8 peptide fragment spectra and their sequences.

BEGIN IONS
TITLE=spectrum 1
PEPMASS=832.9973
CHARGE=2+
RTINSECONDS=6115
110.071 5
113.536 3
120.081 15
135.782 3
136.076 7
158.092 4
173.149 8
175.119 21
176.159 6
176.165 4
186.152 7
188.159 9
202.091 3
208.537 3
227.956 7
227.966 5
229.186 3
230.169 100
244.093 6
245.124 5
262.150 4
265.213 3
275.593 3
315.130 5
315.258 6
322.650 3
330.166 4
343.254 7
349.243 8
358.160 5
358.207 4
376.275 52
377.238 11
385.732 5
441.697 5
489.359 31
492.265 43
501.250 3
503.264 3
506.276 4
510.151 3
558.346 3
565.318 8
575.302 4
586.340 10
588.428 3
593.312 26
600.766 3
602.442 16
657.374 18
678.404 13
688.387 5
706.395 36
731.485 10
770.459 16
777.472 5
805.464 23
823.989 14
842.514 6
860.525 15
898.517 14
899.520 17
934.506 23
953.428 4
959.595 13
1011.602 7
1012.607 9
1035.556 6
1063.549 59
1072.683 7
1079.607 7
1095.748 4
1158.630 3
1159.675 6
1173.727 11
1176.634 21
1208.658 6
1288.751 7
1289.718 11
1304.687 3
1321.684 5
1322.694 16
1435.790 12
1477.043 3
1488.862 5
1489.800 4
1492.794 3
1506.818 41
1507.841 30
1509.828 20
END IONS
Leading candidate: (tmt)-FDTLVEEIIK(tmt) [99%]
PTMs: a TMT 6/10/11-plex tag on the N-terminus and a TMT 6/10/11-plex tag on K10; Residues whose order the peaks leave open: none
Ions assigned: immonium F = 120.081 | intact tag = 230.169 | internal DTL = 330.166 | a1 = 349.243 | internal VEE = 358.160 | y1 = 376.275 | b1 = 377.238 | y2 = 489.359 | b2 = 492.265 | a3 = 565.318 | b3-H2O = 575.302 | b3 = 593.312 | y3 = 602.442 | a4 = 678.404 | b4-H2O = 688.387 | b4 = 706.395 | y4 = 731.485 | a5 = 777.472 | b5 = 805.464 | precursor-H2O 2+ = 823.989 | y5-H2O = 842.514 | y5 = 860.525 | b6 = 934.506 | y6 = 959.595 | a7 = 1035.556 | b7 = 1063.549 | y7 = 1072.683 | b8-H2O = 1158.630 | y8 = 1173.727 | b8 = 1176.634 | y9 = 1288.751 | b9 = 1289.718

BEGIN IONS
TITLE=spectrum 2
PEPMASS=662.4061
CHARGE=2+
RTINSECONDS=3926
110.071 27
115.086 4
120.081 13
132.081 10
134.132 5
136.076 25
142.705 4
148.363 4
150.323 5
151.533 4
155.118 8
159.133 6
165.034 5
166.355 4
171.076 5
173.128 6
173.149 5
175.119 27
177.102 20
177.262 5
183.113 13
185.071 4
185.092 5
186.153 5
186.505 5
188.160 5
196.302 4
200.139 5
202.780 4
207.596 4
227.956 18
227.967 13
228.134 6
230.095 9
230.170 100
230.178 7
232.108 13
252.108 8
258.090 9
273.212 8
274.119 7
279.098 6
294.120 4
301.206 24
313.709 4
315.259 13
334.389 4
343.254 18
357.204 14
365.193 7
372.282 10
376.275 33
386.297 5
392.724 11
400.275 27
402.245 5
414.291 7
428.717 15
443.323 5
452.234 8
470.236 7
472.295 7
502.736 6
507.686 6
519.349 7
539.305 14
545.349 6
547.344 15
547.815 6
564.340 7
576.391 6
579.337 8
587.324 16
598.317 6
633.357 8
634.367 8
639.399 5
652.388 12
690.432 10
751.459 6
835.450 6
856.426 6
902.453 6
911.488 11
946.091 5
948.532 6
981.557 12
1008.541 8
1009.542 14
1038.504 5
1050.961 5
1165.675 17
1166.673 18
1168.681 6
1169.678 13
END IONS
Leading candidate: (tmt)-LGFSNSLK(tmt) [99%]
PTMs: a TMT 6/10/11-plex tag on the N-terminus and a TMT 6/10/11-plex tag on K8; Residues whose order the peaks leave open: none
Ions assigned: immonium F = 120.081 | intact tag = 230.170 | a1 = 315.259 | b1 = 343.254 | a2 = 372.282 | y1 = 376.275 | b2 = 400.275 | a3 = 519.349 | b3 = 547.344 | y3 = 576.391 | y4 = 690.432 | b6 = 835.450 | b7 = 948.532 | y7 = 981.557

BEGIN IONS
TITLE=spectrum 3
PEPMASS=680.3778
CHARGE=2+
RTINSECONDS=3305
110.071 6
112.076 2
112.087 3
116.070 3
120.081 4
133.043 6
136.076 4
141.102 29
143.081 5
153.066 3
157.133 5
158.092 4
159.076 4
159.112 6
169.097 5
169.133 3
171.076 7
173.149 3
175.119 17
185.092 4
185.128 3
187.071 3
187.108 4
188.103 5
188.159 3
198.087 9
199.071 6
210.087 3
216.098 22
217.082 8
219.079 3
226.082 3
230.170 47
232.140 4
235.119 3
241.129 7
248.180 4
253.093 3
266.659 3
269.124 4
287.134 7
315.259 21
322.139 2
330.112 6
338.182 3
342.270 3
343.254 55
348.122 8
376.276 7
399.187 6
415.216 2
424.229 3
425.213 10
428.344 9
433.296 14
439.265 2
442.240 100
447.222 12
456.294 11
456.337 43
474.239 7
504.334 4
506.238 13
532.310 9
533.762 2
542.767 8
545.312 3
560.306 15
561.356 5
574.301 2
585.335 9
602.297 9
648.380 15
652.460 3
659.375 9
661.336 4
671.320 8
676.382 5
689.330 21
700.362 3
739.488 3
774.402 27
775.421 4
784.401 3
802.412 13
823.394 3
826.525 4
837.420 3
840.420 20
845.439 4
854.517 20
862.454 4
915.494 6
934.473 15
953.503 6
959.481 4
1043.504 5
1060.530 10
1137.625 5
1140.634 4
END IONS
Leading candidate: (tmt)-LIPVSDPSM(ox)R [98%]
PTMs: a TMT 6/10/11-plex tag on the N-terminus and oxidation on M9; Residues whose order the peaks leave open: P3-V4, P7-M9
Ions assigned: immonium R-NH3 = 112.087 | y1-NH3 = 158.092 | y1 = 175.119 | intact tag = 230.170 | a1 = 315.259 | b1 = 343.254 | internal PVSD = 399.187 | a2 = 428.344 | y4-CH4SO = 442.240 | b2 = 456.337 | y4 = 506.238 | precursor-CH4SO 2+ = 648.380 | b4 = 652.460 | b5 = 739.488 | a6 = 826.525 | y8-CH4SO = 840.420 | b6 = 854.517 | y9-CH4SO = 953.503

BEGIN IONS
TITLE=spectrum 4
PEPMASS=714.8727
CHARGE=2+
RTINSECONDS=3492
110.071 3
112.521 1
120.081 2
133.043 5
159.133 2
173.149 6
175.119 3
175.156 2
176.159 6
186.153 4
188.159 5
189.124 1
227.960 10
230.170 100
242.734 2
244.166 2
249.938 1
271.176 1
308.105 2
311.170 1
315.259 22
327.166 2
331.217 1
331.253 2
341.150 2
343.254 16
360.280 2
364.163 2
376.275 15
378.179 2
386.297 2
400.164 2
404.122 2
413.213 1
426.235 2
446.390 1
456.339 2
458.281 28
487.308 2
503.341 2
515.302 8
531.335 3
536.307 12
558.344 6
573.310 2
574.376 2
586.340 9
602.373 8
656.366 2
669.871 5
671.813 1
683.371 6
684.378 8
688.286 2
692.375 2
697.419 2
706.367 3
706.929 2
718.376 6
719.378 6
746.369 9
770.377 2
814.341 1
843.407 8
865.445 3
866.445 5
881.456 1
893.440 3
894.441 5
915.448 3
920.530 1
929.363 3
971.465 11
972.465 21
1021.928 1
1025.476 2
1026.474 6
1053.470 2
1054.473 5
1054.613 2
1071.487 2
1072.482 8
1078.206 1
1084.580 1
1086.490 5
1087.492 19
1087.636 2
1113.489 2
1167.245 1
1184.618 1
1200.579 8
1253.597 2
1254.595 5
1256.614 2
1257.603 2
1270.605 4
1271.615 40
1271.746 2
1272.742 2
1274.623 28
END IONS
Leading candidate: (tmt)-IDGAC(cam)FC(cam)K(tmt) [99%]
PTMs: a TMT 6/10/11-plex tag on the N-terminus, carbamidomethylation on C5, carbamidomethylation on C7 and a TMT 6/10/11-plex tag on K8; Residues whose order the peaks leave open: none
Ions assigned: immonium F = 120.081 | immonium C(cam) = 133.043 | intact tag = 230.170 | a1 = 315.259 | b1 = 343.254 | y1 = 376.275 | internal DGAC(cam) = 404.122 | b2 = 458.281 | a3 = 487.308 | b3 = 515.302 | y2 = 536.307 | a4 = 558.344 | b4 = 586.340 | y3 = 683.371 | a5 = 718.376 | b5 = 746.369 | y4 = 843.407 | a6 = 865.445 | b6 = 893.440 | y6 = 971.465 | a7 = 1025.476 | b7 = 1053.470 | y7 = 1086.490

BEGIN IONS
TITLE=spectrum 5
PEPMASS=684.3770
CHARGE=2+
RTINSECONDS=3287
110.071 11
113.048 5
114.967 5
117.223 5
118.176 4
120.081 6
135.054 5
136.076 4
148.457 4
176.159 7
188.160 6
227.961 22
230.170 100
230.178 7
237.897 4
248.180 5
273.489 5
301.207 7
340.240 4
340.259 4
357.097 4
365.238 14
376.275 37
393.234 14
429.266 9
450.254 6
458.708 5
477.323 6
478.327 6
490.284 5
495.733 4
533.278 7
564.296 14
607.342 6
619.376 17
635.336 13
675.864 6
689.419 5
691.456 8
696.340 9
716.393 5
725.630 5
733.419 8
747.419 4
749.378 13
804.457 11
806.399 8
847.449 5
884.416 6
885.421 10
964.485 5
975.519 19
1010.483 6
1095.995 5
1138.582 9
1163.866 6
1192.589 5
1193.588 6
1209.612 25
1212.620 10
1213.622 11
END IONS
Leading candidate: (tmt)-YGNANGWK(tmt) [99%]
PTMs: a TMT 6/10/11-plex tag on the N-terminus and a TMT 6/10/11-plex tag on K8; Residues whose order the peaks leave open: none
Ions assigned: immonium Y = 136.076 | intact tag = 230.170 | a1 = 365.238 | y1 = 376.275 | b1 = 393.234 | b2 = 450.254 | b3 = 564.296 | a4 = 607.342 | y3 = 619.376 | b4 = 635.336 | precursor-NH3 2+ = 675.864 | y4-NH3 = 716.393 | y4 = 733.419 | b5 = 749.378 | y5 = 804.457 | b6 = 806.399 | y7 = 975.519

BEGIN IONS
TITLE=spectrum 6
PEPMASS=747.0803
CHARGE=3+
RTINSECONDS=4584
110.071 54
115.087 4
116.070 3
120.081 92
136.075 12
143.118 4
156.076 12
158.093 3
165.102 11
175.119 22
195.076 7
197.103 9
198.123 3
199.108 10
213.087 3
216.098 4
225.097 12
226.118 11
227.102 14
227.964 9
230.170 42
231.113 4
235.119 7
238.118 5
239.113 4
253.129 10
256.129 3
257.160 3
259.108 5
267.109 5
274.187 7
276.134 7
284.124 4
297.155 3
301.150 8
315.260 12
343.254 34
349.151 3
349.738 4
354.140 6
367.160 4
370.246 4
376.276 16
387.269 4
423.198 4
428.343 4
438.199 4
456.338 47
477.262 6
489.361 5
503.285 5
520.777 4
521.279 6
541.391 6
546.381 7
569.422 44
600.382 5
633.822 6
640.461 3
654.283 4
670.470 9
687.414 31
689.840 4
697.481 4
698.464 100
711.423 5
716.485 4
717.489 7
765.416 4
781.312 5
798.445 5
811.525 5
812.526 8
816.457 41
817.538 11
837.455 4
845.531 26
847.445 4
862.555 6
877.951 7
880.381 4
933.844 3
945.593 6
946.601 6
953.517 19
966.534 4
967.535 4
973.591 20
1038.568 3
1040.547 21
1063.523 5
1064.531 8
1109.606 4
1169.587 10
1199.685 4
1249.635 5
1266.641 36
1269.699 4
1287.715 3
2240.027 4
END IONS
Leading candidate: (tmt)-LILEFQPESHESNVLVR [99%]
PTMs: a TMT 6/10/11-plex tag on the N-terminus; Residues whose order the peaks leave open: N13-V14
Ions assigned: immonium H = 110.071 | immonium F = 120.081 | y1-NH3 = 158.093 | y1 = 175.119 | internal SH-CO = 197.103 | internal QP-CO = 198.123 | internal PE-CO = 199.108 | internal SH = 225.097 | internal QP = 226.118 | internal PE = 227.102 | intact tag = 230.170 | internal HE-CO = 239.113 | y2-NH3 = 257.160 | internal HE = 267.109 | y2 = 274.187 | internal FQ = 276.134 | internal SNV = 301.150 | a1 = 315.260 | b1 = 343.254 | internal ESH = 354.140 | y3-NH3 = 370.246 | y3 = 387.269 | a2 = 428.343 | b2 = 456.338 | y8 2+ = 477.262 | internal ILEF = 503.285 | y9 2+ = 520.777 | b3 = 569.422 | y5 = 600.382 | y11 2+ = 633.822 | a4 = 670.470 | y6 = 687.414 | b4 = 698.464 | y7-H2O = 798.445 | y7 = 816.457 | a5 = 817.538 | b5 = 845.531 | a6 = 945.593 | a6 isotope = 946.601 | y8 = 953.517 | b6 = 973.591 | y9 = 1040.547 | y10 = 1169.587 | b8 = 1199.685 | y11 = 1266.641 | b9-NH3 = 1269.699

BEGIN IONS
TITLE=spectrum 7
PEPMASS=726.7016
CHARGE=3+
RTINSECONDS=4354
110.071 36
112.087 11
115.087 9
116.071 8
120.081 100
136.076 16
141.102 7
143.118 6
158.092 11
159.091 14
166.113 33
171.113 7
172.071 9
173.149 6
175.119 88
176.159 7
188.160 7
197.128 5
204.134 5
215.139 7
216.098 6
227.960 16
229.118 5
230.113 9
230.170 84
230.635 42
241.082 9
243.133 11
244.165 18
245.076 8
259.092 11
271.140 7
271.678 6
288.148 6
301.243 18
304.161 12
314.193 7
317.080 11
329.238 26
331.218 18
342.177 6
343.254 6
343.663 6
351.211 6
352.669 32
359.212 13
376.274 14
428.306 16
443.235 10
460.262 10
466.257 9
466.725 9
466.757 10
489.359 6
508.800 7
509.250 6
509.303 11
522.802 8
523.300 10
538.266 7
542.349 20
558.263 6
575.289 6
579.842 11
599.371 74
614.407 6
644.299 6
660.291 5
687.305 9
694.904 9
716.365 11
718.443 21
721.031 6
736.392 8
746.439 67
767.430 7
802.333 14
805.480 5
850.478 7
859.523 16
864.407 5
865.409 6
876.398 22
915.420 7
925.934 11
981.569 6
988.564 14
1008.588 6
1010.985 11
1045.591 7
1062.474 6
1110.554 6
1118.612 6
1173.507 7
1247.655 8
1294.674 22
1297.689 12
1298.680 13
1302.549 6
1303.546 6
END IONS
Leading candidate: (tmt)-VVNGFLEEELDEDERR [99%]
PTMs: a TMT 6/10/11-plex tag on the N-terminus; Residues whose order the peaks leave open: L10-D11
Ions assigned: immonium R-NH3 = 112.087 | immonium F = 120.081 | y1-NH3 = 158.092 | y2 2+ = 166.113 | internal NG = 172.071 | y1 = 175.119 | internal LE-CO = 215.139 | internal LD = 229.118 | intact tag = 230.170 | y3 2+ = 230.635 | internal EE-H2O = 241.082 | internal LE = 243.133 | internal DE = 245.076 | internal EE = 259.092 | internal VNG = 271.140 | y4 2+ = 288.148 | a1 = 301.243 | y2-NH3 = 314.193 | b1 = 329.238 | y2 = 331.218 | y5-H2O 2+ = 343.663 | y5 2+ = 352.669 | b2 = 428.306 | y3-NH3 = 443.235 | y3 = 460.262 | y7 2+ = 466.725 | b3 = 542.349 | y4-NH3 = 558.263 | y4 = 575.289 | b4 = 599.371 | y10 2+ = 660.291 | y5-NH3 = 687.305 | a5 = 718.443 | precursor-NH3 3+ = 721.031 | b5 = 746.439 | y6-NH3 = 802.333 | b6 = 859.523 | y7-NH3 = 915.420 | b7 = 988.564 | y9-NH3 = 1173.507 | y10-NH3 = 1302.549 | y10-NH3 isotope = 1303.546

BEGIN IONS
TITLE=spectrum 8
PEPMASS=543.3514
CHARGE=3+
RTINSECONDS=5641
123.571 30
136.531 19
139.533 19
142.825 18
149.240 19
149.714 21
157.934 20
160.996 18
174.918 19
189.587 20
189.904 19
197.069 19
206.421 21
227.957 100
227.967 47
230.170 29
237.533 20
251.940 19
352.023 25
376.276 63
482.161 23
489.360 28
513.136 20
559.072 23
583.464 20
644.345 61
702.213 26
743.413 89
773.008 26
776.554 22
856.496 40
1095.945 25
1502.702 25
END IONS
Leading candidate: (tmt)-VGEEVLLAVIK(tmt) [99%]
PTMs: a TMT 6/10/11-plex tag on the N-terminus and a TMT 6/10/11-plex tag on K11; Residues whose order the peaks leave open: V1-E4, L7-V9
Ions assigned: intact tag = 230.170 | y1 = 376.276 | y2 = 489.360 | b4 = 644.345 | b5 = 743.413 | b6 = 856.496

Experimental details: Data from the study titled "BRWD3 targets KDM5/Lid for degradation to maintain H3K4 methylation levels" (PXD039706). Species of origin: Drosophila melanogaster. Experimental condition: material: embryos; time: 18-24 h after egg laying; extract: anti-HA immunoprecipitation; mixed conditions: BRWD3-HA IP and Oregon-R control IP, 3 replicates each. Protein cleavage by trypsin. Instrument = Orbitrap Fusion; fragmentation = HCD.